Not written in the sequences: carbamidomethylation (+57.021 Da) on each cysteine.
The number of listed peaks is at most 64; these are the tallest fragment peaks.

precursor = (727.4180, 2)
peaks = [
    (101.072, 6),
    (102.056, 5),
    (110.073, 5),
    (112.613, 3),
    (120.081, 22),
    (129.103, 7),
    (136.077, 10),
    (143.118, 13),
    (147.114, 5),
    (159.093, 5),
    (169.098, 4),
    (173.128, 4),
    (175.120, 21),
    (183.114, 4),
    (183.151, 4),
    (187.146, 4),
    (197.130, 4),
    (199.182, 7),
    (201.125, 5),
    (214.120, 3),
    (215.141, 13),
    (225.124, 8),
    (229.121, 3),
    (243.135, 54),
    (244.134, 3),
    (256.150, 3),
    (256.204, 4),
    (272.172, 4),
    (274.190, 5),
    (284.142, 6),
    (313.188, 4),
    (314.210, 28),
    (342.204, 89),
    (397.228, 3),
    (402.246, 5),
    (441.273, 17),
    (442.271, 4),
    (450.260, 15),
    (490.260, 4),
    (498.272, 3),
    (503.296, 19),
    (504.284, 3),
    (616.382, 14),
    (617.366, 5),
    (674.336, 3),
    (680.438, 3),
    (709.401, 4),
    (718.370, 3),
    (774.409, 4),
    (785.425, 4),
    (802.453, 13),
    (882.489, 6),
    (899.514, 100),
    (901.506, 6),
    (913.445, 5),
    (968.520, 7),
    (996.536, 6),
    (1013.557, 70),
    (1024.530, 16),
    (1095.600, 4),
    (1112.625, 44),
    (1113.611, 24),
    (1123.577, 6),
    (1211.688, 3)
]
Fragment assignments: y1 (175.120) | y2 (274.190) | y3 (402.246) | y4 (503.296) | y5 (616.382) | y6 (802.453) | y7 (899.514) | y7^2+ (450.260) | y8 (1013.557) | y9 (1112.625) | y10 (1211.688) | b2 (243.135) | b3 (342.204) | b4 (441.273) | y7-NH3 (882.489) | y8-NH3 (996.536) | y8-H2O^2+ (498.272) | y9-NH3 (1095.600) | b2-H2O (225.124) | a1 (102.056) | a2 (215.141) | a3 (314.210) | VN internal (214.120) | PW internal (284.142) | VVN internal (313.188) | PWL internal (397.228) | LTQV internal (442.271) | immonium Q (101.072) | immonium W (159.093)
Proposed peptide: [Formyl]-TLVVNPWLTQVR (very likely)
Modifications: formylation on the N-terminus; Intensity explained: 73%; Cleavages seen: 10 of 11; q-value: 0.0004; Taxon: Homo sapiens; Measured neutral mass: 1452.821 Da; Stretches of unproven order: T1-L2

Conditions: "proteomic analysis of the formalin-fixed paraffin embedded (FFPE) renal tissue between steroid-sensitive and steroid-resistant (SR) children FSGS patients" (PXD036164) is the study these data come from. Origin (species): Homo sapiens. The digestion used trypsin. Which instrument and fragmentation? Q Exactive HF and HCD.